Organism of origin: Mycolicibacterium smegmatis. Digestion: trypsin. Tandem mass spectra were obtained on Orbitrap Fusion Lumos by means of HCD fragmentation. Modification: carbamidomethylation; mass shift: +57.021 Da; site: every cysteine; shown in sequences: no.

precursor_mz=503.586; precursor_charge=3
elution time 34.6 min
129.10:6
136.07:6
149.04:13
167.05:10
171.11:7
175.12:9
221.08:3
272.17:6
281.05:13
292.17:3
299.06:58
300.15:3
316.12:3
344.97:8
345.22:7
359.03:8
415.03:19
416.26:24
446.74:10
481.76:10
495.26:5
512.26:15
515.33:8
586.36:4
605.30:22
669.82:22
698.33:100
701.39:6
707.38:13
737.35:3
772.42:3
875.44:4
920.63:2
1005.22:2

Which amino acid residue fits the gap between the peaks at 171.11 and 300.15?
A residue mass of 129.04, that of glutamate (E), matches the observed gap of 129.04.

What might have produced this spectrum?
IGEWMGRYNINR (0.99)

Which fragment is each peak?
mz,ion
698.33,y11++
605.30,y9++
669.82,y10++
512.26,y8++
446.74,y7++
175.12,y1
171.11,b2
136.07,Imm-Y
875.44,y7-NH3
300.15,b3